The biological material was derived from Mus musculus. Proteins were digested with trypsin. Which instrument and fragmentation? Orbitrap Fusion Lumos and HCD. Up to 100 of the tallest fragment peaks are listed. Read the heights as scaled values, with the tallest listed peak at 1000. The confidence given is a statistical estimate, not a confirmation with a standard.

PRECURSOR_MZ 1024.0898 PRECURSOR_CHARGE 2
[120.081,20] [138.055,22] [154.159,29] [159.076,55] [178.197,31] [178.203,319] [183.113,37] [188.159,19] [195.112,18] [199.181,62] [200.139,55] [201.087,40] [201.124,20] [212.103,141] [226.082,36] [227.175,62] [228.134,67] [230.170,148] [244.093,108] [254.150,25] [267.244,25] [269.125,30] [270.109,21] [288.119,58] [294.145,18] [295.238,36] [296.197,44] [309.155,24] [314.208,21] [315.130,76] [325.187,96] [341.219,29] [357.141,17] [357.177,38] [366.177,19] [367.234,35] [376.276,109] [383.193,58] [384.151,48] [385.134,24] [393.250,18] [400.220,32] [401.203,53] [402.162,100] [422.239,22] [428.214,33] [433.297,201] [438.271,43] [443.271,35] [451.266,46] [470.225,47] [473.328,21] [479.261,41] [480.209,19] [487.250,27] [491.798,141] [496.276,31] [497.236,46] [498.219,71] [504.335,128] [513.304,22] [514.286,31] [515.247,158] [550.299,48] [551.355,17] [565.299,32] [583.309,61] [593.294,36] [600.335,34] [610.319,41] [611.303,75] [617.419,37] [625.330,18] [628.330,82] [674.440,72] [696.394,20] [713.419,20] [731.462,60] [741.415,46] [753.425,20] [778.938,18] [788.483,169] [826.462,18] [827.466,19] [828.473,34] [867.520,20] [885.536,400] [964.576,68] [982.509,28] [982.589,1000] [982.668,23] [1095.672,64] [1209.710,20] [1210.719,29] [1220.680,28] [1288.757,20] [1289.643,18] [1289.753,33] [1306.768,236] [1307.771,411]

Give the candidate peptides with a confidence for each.
ILSAENIPNLPPGGGLAGK[+229.1629]
Posterior probability: 0.99
Competing matches: none in contention

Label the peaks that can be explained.
376.28 -> y1; 433.30 -> y2; 504.34 -> y3; 617.42 -> y4; 674.44 -> y5; 731.46 -> y6; 788.48 -> y7; 885.54 -> y8; 982.59 -> y9; 491.80 -> y9^2+; 1095.67 -> y10; 1209.71 -> y11; 1306.77 -> y12; 227.18 -> b2; 314.21 -> b3; 514.29 -> b5; 628.33 -> b6; 741.42 -> b7; 1289.75 -> y12-17; 296.20 -> b3-18; 367.23 -> b4-18; 496.28 -> b5-18; 610.32 -> b6-18; 611.30 -> b6-17; 199.18 -> a2; 600.34 -> a6; 713.42 -> a7; 159.08 -> int SA; 183.11 -> int LS-18; 195.11 -> int PP; 200.14 -> int NI-28; 201.09 -> int AE; 201.12 -> int LS; 212.10 -> int PN; 226.08 -> int EN-18; 228.13 -> int NI; 244.09 -> int EN; 269.13 -> int PGGG; 270.11 -> int SAE-18; 288.12 -> int SAE; 309.16 -> int PPGG; 315.13 -> int AEN; 325.19 -> int NIP; 357.18 -> int ENI; 366.18 -> int PPGGG; 401.20 -> int LSAE; 402.16 -> int SAEN; 422.24 -> int PNLP; 428.21 -> int AENI; 438.27 -> int IPNL; 479.26 -> int PPGGGL; 230.17 -> intact tag; 1210.72 -> y11 M+1